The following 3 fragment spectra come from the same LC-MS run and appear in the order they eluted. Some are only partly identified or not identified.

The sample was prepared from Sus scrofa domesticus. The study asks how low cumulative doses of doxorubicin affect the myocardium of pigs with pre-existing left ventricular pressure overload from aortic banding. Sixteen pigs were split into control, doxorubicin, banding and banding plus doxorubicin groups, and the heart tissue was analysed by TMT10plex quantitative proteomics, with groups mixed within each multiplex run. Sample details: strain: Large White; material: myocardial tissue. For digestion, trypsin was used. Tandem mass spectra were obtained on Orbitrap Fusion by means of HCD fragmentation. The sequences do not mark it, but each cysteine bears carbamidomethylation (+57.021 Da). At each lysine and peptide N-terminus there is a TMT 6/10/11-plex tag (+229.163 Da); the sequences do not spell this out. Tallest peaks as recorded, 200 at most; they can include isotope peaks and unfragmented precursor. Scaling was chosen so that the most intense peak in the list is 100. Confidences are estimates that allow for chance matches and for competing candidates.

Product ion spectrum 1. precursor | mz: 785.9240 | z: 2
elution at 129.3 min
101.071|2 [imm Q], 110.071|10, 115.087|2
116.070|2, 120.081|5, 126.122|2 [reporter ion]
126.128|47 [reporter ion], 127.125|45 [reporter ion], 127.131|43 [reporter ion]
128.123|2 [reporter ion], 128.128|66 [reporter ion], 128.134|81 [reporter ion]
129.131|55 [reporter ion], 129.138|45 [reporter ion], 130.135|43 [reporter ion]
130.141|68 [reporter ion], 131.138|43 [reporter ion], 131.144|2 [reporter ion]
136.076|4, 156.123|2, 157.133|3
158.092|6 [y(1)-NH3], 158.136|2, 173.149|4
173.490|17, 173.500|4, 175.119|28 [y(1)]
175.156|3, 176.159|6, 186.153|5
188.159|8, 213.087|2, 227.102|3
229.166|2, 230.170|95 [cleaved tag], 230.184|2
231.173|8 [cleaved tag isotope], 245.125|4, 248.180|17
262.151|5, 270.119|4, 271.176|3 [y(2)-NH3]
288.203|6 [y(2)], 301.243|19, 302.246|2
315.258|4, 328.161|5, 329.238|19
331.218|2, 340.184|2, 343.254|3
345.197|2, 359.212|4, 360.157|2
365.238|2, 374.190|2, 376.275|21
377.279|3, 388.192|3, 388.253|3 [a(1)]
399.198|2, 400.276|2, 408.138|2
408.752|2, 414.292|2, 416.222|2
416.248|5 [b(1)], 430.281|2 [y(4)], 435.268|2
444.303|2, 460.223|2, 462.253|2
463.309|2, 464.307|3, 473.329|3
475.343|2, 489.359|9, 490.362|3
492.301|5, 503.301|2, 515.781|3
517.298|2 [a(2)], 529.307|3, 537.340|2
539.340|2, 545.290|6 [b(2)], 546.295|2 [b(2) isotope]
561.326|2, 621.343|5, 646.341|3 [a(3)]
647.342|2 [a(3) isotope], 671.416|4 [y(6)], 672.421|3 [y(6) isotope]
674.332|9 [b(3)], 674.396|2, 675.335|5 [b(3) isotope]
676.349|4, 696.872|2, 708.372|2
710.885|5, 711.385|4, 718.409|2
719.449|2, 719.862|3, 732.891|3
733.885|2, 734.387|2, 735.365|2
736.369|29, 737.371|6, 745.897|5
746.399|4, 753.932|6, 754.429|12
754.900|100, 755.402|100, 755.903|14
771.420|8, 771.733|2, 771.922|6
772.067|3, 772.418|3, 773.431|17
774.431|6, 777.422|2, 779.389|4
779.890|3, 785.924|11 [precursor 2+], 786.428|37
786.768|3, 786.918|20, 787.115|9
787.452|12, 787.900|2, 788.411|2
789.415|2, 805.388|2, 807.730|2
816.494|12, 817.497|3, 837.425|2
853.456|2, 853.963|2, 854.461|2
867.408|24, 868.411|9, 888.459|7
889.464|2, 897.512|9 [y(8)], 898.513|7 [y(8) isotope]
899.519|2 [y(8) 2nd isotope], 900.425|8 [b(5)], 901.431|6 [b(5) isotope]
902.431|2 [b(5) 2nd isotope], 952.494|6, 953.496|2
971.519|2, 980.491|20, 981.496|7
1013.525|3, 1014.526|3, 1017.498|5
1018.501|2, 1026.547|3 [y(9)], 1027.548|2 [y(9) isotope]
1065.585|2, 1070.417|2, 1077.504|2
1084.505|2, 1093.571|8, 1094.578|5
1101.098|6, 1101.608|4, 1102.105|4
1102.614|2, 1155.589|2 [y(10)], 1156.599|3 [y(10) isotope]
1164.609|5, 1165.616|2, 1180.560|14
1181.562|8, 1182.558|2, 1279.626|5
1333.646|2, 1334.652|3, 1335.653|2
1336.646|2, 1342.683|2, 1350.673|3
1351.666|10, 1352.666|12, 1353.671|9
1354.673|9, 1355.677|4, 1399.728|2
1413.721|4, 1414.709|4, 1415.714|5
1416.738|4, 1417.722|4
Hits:
1. WEEPEIQAALR [fairly confident]
Mass error: -1.2 ppm
Cleavage: one end was not made by the enzyme

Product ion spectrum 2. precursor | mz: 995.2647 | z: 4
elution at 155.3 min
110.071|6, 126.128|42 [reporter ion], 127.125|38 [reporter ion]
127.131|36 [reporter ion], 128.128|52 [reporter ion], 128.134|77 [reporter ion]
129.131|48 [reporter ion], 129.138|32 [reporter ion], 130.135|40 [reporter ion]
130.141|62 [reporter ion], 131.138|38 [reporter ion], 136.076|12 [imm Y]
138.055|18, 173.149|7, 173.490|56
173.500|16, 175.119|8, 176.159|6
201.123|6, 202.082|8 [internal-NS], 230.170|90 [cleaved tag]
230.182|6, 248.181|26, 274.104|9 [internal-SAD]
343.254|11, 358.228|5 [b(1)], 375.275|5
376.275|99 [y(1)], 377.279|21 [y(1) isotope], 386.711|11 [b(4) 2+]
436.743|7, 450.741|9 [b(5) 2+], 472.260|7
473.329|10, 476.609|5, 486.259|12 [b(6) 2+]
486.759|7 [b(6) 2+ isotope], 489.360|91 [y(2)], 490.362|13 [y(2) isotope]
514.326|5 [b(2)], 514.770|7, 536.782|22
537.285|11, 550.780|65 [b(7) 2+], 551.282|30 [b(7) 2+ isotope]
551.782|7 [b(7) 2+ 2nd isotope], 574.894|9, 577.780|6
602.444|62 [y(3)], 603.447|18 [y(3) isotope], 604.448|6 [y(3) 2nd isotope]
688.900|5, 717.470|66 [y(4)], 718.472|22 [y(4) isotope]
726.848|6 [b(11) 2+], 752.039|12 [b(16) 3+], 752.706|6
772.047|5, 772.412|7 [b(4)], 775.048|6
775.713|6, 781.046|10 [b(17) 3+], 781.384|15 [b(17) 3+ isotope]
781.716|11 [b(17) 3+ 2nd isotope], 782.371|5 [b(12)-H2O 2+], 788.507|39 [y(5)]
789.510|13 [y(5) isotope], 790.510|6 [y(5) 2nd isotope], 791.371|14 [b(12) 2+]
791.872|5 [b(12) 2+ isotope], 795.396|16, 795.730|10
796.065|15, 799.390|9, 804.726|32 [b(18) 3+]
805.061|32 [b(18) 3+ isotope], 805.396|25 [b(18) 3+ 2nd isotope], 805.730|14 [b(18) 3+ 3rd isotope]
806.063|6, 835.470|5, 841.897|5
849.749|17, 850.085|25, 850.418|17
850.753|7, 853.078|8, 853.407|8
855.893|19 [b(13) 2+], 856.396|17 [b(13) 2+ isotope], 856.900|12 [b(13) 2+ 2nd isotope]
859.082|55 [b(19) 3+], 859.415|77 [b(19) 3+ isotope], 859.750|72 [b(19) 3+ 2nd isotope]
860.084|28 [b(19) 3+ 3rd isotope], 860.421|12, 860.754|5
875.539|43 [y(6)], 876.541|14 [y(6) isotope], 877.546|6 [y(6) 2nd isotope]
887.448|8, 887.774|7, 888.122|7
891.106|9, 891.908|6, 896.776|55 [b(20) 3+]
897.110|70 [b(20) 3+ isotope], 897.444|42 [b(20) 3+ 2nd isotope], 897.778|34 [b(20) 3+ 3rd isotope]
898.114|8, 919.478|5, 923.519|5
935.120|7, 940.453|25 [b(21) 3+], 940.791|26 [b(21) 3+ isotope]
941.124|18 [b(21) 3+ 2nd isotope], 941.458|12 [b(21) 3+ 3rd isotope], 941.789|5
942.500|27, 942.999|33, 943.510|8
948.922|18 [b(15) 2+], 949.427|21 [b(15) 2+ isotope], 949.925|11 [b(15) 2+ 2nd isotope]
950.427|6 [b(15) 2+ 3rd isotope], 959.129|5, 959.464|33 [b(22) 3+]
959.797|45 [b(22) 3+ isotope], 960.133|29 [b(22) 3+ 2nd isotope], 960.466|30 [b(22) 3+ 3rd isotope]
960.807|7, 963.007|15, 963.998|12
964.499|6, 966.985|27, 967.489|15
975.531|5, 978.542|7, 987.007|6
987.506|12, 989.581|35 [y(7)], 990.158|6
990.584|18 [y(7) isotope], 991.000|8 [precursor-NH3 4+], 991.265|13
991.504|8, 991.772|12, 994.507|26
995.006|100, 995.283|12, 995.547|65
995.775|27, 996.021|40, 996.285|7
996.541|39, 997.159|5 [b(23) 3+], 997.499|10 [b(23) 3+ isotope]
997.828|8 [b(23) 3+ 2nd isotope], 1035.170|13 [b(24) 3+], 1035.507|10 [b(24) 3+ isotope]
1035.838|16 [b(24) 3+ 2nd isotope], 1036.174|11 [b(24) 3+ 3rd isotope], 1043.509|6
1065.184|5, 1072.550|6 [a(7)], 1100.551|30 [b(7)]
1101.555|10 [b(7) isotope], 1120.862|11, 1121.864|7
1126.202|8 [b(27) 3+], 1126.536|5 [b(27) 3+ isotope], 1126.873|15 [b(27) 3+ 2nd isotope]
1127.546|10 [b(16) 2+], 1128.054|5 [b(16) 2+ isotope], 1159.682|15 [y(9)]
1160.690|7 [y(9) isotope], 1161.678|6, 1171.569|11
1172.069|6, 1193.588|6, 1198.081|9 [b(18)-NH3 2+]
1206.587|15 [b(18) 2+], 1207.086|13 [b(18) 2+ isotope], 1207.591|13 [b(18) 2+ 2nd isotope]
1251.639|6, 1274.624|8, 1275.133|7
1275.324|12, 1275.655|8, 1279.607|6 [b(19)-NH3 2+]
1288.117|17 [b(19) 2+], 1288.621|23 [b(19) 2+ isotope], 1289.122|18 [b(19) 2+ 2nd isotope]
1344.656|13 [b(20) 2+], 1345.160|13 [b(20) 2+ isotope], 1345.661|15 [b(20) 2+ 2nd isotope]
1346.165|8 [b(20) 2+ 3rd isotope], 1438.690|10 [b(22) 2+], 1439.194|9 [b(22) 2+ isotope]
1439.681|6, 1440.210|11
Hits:
1. QREEQAEPD[Dehydrated]GTEEADKSAYLMGLNSADLLK [leaning]
2. QREEQAEPDGTE[Dehydrated]EADKSAYLMGLNSADLLK [doubtful]

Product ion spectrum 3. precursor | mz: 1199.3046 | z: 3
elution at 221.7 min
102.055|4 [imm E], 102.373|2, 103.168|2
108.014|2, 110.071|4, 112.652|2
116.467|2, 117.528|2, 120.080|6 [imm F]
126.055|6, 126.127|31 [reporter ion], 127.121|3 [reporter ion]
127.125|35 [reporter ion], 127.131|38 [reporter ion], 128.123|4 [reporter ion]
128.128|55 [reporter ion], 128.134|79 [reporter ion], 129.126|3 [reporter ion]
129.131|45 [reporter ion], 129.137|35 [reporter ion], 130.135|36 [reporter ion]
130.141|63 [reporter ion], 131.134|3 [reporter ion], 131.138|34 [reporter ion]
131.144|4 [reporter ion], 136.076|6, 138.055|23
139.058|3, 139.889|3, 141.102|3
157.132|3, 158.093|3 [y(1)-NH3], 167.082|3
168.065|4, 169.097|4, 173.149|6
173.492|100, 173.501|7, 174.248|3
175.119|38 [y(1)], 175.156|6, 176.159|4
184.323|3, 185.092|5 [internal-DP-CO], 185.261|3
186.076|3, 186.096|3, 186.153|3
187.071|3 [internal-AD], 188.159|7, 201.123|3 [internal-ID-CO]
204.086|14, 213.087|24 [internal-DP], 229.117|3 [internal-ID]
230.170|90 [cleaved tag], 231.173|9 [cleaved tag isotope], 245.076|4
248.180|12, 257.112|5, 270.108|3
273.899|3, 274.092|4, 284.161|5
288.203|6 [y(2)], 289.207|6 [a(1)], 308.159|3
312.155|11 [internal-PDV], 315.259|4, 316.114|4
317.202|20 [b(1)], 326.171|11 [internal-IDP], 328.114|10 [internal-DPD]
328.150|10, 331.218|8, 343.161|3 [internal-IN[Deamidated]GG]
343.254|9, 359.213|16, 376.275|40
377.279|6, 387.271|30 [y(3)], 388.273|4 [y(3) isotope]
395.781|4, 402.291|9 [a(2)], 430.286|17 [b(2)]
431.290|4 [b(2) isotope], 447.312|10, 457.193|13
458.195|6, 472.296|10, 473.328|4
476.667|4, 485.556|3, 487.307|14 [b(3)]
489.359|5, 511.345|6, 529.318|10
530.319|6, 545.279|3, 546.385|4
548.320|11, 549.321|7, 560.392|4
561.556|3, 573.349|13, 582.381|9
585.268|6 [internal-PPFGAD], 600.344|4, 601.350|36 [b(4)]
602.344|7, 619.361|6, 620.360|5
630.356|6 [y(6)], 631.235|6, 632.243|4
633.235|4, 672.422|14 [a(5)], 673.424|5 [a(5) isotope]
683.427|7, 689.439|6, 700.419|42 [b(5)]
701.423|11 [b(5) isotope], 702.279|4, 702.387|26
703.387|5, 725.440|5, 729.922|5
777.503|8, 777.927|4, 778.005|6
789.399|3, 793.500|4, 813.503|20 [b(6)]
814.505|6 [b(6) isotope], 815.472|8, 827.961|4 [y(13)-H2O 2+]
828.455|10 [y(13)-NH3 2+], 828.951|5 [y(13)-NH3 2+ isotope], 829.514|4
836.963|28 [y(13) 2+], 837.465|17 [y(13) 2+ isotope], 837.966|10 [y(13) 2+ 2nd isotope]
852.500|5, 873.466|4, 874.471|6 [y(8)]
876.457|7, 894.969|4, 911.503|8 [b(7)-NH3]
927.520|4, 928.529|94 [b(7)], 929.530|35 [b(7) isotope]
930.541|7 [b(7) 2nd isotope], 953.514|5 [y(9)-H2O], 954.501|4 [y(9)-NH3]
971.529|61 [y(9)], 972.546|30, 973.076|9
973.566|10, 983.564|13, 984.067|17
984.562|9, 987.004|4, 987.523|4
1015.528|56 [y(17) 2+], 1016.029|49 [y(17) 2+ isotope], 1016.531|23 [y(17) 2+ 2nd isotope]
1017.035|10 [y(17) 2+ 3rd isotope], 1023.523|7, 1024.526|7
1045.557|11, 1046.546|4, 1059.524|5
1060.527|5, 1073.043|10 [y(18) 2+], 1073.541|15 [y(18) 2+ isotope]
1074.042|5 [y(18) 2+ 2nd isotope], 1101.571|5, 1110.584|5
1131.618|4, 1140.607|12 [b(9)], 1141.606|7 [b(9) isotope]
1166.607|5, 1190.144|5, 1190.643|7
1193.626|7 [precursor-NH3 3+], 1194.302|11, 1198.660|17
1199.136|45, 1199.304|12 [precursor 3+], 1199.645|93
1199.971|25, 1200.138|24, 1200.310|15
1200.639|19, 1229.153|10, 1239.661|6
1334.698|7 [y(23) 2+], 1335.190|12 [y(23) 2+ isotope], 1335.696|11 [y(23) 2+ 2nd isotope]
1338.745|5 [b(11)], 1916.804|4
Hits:
1. SLGNVIDPDVVIN[Deamidated]GGQDQSKEPPFGADVLR [fairly confident]
Mass error: -0.4 ppm